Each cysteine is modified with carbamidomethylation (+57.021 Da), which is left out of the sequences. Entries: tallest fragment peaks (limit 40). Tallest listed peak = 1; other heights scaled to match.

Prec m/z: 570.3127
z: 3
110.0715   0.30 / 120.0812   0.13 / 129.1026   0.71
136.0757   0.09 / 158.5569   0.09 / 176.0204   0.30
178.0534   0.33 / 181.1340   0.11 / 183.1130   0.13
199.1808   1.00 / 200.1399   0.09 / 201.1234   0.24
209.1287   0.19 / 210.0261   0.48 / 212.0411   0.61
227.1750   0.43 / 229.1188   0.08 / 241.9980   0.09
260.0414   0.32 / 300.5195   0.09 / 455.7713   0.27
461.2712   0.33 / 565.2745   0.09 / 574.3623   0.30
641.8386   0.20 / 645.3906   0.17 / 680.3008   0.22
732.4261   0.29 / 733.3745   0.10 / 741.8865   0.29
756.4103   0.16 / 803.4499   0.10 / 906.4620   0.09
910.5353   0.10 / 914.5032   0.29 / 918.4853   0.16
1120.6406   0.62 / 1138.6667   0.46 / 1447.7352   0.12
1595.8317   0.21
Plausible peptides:
1) LLAEHNLDASAIKGTGV [99%]
Mods: none
Formula: C74H125N21O25
Precursor mass error: +0.4 ppm
Backbone bonds with an ion: 9 of 16
Protein's organism: Escherichia coli
Precursor neutral mass: 1707.916 Da
Peptide ends: one end was not made by the enzyme
Identified fragments: 110.07 = immonium H | 199.18 = a2+ | 227.18 = b2+ | 461.27 = y5+ | 574.36 = y6+ | 641.84 = y13++ | 645.39 = y7+ | 732.43 = y8+ | 733.37 = y15-NH3++ | 741.89 = y15++ | 803.45 = y9+ | 906.46 = b8+ | 918.49 = y10+ | 1595.83 = y16+

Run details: Species of origin: Escherichia coli. Conditions of this sample: strain: chi1488 (minicell-producing); material: minicells (cell poles); extract: anti-GFP pull-down of MS2-GFP-bound RNA, on-bead tryptic digest. Digestion enzyme: trypsin. The peptides were measured on Q Exactive Plus. Fragment peaks have been charge-reduced to 1+ wherever their charge could be determined.